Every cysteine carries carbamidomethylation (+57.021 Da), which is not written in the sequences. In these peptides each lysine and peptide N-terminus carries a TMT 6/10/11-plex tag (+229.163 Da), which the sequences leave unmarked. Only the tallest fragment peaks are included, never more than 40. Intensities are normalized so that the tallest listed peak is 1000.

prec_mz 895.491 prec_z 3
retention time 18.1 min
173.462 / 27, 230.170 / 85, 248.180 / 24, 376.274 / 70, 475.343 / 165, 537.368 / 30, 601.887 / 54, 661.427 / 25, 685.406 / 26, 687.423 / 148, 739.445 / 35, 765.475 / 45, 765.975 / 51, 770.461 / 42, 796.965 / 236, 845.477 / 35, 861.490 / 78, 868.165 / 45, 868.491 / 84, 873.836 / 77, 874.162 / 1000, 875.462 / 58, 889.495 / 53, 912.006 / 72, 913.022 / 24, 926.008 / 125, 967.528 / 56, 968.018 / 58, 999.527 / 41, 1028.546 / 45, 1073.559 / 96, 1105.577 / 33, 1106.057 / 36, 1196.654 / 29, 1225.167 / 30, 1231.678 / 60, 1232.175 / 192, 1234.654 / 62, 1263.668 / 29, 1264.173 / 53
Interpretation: KKEEFQDEEM(+15.99)PDVK [almost certain]
Mods: oxidation on M10
Calculated mass: 2683.4550 Da
Backbone bonds with an ion: 9 of 13
Measured neutral mass: 2683.451 Da
Residues the ladder does not order: K1-E3, F5-Q6, P11-D12
Peaks accounted for:
  230.17 tag ion
  376.27 y1
  475.34 y2
  537.37 b3^2
  601.89 b4^2
  687.42 y4
  739.45 b6^2
  770.46 y5-CH4SO
  796.97 b7^2
  861.49 b8^2
  874.16 parent-CH4SO^3
  889.50 parent-H2O^3
  926.01 b9^2
  999.53 b10^2
  1028.55 y7-CH4SO
  1105.58 b12^2

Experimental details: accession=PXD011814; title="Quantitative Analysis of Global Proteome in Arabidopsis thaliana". Source organism: Arabidopsis thaliana. Conditions of this sample: material: seedling. Cleavage enzyme: trypsin. The spectra come from Q Exactive, and fragmentation was by HCD.